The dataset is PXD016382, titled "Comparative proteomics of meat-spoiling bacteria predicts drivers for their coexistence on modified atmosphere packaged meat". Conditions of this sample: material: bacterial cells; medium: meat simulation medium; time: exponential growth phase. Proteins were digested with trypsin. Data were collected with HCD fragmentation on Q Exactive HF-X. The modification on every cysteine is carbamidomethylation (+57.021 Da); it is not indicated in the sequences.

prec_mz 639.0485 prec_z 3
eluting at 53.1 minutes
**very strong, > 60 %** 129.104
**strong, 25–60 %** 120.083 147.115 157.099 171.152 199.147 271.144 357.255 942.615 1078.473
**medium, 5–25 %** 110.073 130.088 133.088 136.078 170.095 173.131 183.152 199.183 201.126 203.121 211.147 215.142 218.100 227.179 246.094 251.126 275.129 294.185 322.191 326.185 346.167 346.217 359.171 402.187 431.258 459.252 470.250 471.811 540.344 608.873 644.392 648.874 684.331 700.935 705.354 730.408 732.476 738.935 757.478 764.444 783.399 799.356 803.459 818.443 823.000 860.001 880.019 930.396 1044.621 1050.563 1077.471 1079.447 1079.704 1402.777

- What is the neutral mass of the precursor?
  That works out to 1914.124 Da: (m/z − 1.00728) × 3.

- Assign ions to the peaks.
  147.12 is y1 +K | 357.26 is y3 +PI | 732.48 is y6 +LYV | 942.62 is y8 +PL | 471.81 is y8++ | 540.34 is y9++ +H | 608.87 is y10++ +H | 644.39 is y11++ +A | 700.94 is y12++ +I | 757.48 is y13++ +I | 823.00 is y14++ +M | 880.02 is y15++ +N | 157.10 is b2 +GV | 271.14 is b3 +N | 402.19 is b4 +M | 648.87 is b12++ | 730.41 is b13++ +Y | 130.09 is y1-NH3 | 818.44 is b8-H2O | 129.10 is a2 | 183.15 is int. PL-CO | 199.18 is int. II-CO | 211.15 is int. PL | 218.10 is int. NM-CO | 227.18 is int. II | 246.09 is int. NM | 275.13 is int. HH | 322.19 is int. IAH | 346.17 is int. AHH | 459.25 is int. IAHH | 110.07 is immonium H | 136.08 is immonium Y

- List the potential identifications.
  GVNMIIAHHPLLYVPIK
Match confidence: 99%
Probable co-eluting peptide: VVFMDSSTDFK, charge 2, m/z 638.31; its peaks: 199.15 is b2 | 294.19 is y2 | 346.22 is b3 | 684.33 is y6 | 799.36 is y7 | 930.40 is y8 | 1077.47 is y9